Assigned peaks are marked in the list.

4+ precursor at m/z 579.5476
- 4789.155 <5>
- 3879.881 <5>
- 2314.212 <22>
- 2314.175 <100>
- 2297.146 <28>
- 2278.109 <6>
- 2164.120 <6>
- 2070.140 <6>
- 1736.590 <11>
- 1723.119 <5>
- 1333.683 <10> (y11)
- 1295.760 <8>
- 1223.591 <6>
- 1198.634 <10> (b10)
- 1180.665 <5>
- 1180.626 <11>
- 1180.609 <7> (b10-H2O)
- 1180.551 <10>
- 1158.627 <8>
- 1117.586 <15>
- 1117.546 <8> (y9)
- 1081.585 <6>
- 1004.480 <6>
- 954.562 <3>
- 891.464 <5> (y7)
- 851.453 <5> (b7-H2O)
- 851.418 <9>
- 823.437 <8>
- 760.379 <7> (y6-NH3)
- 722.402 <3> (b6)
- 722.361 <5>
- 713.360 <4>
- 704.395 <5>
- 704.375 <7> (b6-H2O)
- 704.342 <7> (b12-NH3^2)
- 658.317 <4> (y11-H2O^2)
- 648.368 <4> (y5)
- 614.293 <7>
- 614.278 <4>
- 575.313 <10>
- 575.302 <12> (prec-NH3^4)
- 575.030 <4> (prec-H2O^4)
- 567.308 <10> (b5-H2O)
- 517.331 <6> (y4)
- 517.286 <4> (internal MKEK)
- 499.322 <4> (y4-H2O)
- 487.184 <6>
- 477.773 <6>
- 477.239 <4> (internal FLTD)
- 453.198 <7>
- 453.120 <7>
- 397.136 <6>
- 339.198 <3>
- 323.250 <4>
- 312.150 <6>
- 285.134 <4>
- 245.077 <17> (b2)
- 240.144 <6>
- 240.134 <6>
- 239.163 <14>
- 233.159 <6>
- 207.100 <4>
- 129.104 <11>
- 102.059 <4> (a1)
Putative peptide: EDLKVHFLTDPENEMKEKL
Match probability: 0.90
PTMs: none
Molecular formula: C102H163N25O34S
Calculated monoisotopic mass: 2314.1515 Da
Share of listed intensity explained: 25%
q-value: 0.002
Species: Homo sapiens
Precursor neutral mass: 2314.161 Da

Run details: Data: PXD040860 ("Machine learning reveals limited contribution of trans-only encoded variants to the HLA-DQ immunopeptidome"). The sample under study is from Homo sapiens. Recorded for this sample: run type: fraction series; strain: IHW09093; material: HLA-homozygous B lymphoblastoid cells; medium: RPMI with 15% fetal bovine serum and sodium pyruvate; extract: HLA-DQ-bound peptides (SPVL3 antibody affinity eluate); fraction: RP-HPLC fraction 22. The spectra come from peptides that were not subjected to protease digestion. The experiment used TripleTOF 5600 as its mass spectrometer.